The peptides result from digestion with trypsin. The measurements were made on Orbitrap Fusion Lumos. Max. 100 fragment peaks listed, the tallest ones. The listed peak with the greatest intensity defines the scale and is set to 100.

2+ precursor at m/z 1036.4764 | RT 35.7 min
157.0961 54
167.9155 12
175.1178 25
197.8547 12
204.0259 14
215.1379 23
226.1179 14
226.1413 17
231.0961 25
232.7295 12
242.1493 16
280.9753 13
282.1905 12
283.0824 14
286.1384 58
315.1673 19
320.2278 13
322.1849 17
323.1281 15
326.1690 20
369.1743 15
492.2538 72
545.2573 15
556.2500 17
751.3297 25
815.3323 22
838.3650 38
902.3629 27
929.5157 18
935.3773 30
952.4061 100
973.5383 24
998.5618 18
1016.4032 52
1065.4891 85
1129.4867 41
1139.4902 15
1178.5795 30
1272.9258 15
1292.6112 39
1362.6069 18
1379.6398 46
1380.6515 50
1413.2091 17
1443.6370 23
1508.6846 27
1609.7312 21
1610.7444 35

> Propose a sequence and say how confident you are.
GVELTESNLINSSGDM(ox)SFR
Certainty: very strong, 99%

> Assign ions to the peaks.
175.1178 y1
322.1849 y2
556.2500 y4
815.3323 y7
902.3629 y8
1016.4032 y9
1129.4867 y10
1443.6370 y13
157.0961 b2
286.1384 b3
492.2538 y4-CH4SO
751.3297 y7-CH4SO
838.3650 y8-CH4SO
952.4061 y9-CH4SO
1065.4891 y10-CH4SO
1178.5795 y11-CH4SO
1292.6112 y12-CH4SO
1379.6398 y13-CH4SO
1508.6846 y14-CH4SO
1609.7312 y15-CH4SO
1380.6515 y13-CH4SO isotope
1610.7444 y15-CH4SO isotope

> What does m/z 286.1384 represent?
m/z 286.1384 represents b3, namely the first 3 residues (GVE), charge 1+.